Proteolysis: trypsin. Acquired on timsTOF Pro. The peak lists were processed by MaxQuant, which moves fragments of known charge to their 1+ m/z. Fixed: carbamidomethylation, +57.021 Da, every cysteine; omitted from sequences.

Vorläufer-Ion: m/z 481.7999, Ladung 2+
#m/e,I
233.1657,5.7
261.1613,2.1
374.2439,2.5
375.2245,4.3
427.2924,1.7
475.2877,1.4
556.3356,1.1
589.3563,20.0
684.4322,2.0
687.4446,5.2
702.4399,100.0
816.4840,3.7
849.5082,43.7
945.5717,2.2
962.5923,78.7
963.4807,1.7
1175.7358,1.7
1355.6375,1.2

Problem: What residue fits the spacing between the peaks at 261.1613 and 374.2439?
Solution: The spacing comes out at 113.0826. That corresponds to leucine or isoleucine (L/I), residue mass 113.0841.

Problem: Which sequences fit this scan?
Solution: LFLK[hydroxyisobutyryl]VEK
How sure: 0.90
Other possibilities: n/a

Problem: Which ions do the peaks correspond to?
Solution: 702.4399 is y5+, 962.5923 is precursor+, 849.5082 is y6+, 589.3563 is y4+, 233.1657 is a2+, 687.4446 is b5+, 375.2245 is y3+, 816.4840 is b6+, 374.2439 is b3+, 261.1613 is b2+, 684.4322 is y5-H2O+, 427.2924 is int LK[hydroxyisobutyryl]V, 556.3356 is int LK[hydroxyisobutyryl]VE

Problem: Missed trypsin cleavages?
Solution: There are none.

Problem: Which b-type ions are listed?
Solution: b2, b3, b5 and b6.

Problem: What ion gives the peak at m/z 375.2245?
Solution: m/z 375.2245 is y3+: the last 3 residues (VEK), charge 1+.

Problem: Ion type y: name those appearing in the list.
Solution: y3, y4, y5 and y6.